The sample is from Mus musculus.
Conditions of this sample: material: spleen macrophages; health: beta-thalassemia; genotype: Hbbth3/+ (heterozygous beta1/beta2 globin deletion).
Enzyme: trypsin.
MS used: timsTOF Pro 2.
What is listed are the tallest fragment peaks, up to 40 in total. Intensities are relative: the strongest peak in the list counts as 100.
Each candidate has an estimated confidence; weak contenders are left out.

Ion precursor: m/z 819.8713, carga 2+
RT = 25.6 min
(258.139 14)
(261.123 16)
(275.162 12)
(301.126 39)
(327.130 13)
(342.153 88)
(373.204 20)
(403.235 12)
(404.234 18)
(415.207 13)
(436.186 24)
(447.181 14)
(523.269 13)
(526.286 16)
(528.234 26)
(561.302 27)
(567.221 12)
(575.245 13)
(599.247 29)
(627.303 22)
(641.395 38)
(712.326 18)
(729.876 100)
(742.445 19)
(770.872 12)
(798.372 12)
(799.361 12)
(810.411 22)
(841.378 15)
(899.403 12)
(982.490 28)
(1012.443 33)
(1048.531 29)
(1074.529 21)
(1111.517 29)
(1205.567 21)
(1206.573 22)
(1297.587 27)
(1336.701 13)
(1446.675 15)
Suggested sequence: GHFWVGNELYC[Carbamidomethyl]EK (99%)
Modified residues: carbamidomethylation on C11 | Molecular formula: C75H103N19O21S | Mass error: -1.0 ppm | Bond coverage: 7 of 12 | Source protein: PDZ and LIM domain protein 2 (Pdlim2, Q8R1G6) | Precursor neutral mass: 1637.728 Da
Fragment matches:
mz,ion
436.186,y3
599.247,y4
712.326,y5
841.378,y6
1012.443,y8
1111.517,y9
1297.587,y10
342.153,b3
528.234,b4
627.303,b5
798.372,b7